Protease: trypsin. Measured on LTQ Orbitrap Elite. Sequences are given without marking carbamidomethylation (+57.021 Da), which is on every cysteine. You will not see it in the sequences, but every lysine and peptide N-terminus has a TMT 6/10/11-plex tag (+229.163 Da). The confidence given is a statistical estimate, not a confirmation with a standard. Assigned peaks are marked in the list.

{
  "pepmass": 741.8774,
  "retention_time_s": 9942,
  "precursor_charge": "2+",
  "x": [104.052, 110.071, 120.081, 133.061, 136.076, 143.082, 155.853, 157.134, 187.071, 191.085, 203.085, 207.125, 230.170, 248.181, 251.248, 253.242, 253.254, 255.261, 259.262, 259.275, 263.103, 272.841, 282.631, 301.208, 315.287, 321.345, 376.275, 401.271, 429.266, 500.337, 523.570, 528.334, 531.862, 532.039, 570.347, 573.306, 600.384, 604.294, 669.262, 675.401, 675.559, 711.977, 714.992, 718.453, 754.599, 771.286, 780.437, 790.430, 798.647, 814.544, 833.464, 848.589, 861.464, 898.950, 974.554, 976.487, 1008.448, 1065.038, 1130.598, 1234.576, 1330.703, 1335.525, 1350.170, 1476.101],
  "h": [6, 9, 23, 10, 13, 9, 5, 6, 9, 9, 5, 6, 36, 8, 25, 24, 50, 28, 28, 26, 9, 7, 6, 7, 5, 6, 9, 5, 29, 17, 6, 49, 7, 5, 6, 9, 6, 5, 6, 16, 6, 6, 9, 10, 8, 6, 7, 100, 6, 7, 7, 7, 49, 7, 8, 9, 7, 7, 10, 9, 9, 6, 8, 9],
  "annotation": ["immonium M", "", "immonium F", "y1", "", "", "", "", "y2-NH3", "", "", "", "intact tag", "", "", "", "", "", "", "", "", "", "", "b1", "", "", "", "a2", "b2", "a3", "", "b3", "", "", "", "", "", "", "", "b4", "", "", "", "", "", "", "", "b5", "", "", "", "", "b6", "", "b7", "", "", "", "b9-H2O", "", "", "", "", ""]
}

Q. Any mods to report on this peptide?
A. The answer is no.

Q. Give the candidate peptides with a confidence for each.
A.
1) AQVFDALSSMAN (prob. 99%)

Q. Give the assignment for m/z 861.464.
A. The peak at m/z 861.464 comes from b6, that is, the first 6 residues (AQVFDA), charge 1+.

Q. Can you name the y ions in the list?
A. y1.

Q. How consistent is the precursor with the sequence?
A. theoretical_mz=741.8766; error=+1.0 ppm.